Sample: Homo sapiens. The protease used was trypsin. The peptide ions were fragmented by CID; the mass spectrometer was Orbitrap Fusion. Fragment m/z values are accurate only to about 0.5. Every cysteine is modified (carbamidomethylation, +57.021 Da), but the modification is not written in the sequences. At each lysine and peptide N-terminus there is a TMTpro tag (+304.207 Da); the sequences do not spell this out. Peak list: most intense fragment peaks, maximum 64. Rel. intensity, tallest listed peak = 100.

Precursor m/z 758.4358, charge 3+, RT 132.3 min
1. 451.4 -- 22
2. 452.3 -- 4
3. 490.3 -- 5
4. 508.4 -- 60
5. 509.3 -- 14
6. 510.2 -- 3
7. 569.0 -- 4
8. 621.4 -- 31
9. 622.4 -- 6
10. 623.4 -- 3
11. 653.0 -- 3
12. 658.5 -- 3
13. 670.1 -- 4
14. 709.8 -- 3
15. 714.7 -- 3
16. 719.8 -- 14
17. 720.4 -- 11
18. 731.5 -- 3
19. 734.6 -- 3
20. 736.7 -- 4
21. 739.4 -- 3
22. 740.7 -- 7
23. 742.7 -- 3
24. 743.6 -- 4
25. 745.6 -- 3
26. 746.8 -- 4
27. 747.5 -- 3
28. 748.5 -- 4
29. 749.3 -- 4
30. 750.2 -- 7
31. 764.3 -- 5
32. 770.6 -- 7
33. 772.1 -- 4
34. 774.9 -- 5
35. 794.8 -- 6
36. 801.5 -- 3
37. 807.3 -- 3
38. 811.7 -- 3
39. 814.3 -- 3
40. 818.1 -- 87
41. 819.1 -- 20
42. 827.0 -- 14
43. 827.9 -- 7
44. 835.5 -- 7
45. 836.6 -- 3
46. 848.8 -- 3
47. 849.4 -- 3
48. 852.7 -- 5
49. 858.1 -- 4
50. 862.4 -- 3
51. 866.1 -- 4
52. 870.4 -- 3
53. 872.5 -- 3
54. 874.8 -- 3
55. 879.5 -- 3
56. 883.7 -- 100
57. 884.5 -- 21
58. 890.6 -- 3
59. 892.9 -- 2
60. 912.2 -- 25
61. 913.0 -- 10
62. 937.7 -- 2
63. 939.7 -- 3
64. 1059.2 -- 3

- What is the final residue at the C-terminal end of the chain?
  K, that is, lysine.

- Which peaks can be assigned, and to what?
  883.7  b14++
818.1  b13-H2O++
508.4  y2+
621.4  y3+
912.2  b15++ or y15-H2O++
451.4  y1+
827.0  b13++
719.8  b11++
509.3  y2+ iso1
835.5  y5+
622.4  y3+ iso1
490.3  y2-H2O+
764.3  b4+
452.3  y1+ iso1
879.5  b5+
836.6  y5+ iso1

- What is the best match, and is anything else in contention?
  QFAIDSTSGQVTLIGK (99%)

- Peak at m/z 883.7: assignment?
  The m/z 883.7 peak is b14++, meaning the first 14 residues (QFAIDSTSGQVTLI), charge 2+.

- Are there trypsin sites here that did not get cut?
  None present.

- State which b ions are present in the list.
  b4, b5, b11, b13 and b14.